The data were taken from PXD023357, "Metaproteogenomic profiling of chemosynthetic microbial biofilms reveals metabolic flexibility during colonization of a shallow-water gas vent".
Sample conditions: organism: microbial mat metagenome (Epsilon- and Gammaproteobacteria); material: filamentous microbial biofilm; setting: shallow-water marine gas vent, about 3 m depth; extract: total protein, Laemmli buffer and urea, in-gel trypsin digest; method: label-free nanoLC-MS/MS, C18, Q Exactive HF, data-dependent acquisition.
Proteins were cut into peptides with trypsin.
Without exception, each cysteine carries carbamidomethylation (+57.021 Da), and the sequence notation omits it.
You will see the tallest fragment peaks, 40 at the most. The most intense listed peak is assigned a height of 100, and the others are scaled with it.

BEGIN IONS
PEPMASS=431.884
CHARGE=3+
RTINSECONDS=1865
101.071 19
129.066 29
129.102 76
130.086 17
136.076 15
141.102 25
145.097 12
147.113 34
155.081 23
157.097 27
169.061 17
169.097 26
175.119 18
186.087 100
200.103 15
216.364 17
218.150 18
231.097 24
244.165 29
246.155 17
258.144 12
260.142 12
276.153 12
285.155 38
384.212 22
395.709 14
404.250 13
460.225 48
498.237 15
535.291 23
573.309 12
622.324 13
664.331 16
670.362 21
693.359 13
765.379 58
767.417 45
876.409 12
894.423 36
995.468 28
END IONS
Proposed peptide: VGAATETEMKEK
Conf.: high, 99%
Other possibilities: none close
Mods: none | Formula: C53H92N14O21S | Calculated mass: 1292.6282 Da | Order not shown by the fragments: V1-G2
Interpreted peaks:
* 147.11 = y1 +K
* 276.15 = y2 +E
* 404.25 = y3 +K
* 535.29 = y4 +M
* 664.33 = y5 +E
* 765.38 = y6 +T
* 894.42 = y7 +E
* 995.47 = y8 +T
* 498.24 = y8 2+
* 157.10 = b2 +VG
* 130.09 = y1-NH3
* 258.14 = y2-H2O
* 876.41 = y7-H2O
* 129.10 = a2
* 200.10 = internal GAA